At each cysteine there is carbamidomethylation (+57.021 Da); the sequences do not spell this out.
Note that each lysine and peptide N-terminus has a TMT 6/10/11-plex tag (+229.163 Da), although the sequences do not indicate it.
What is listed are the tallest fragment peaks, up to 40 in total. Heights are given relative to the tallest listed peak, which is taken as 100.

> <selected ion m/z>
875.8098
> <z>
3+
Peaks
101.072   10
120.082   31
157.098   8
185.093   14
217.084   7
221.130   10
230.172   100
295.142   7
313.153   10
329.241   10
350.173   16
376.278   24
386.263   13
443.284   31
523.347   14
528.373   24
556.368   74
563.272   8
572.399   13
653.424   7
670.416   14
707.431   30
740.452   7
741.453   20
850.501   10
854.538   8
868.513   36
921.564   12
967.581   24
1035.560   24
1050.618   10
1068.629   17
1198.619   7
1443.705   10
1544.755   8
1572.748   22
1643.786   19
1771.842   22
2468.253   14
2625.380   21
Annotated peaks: y3 at 350.173, y4 at 707.431, y6 at 921.564, b1 at 329.241, b2 at 443.284, b3 at 556.368, b4 at 653.424, b5 at 740.452, b6 at 868.513, b7 at 967.581, b8 at 1068.629, b6-H2O at 850.501, b8-H2O at 1050.618, a3 at 528.373, int. PS-CO at 157.098, int. PS at 185.093, int. DT at 217.084, int. PSQ-H2O at 295.142, int. PSQ at 313.153, int. TIK at 572.399, immonium Q at 101.072, immonium F at 120.082, cleaved tag at 230.172
Candidate: VNIPSQVTFDTDSATIKPSF, 99%
Modified residues: only the fixed ones | Calculated mass: 2624.4103 Da | Precursor error: -1.0 ppm | Cleavages seen: 11 of 19 | Species: Cupriavidus necator | Cleavage: one end was not made by the enzyme | Order taken from the database: F9-A14, T15-I16, P18-F20

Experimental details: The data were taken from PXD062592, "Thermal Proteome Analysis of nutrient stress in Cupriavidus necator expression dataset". Sample source (organism): Cupriavidus necator H16. Conditions of this sample: strain: H16; material: cells. Proteins were proteolysed with trypsin. Data were collected on Q Exactive. The peak lists were processed by MaxQuant, which moves fragments of known charge to their 1+ m/z.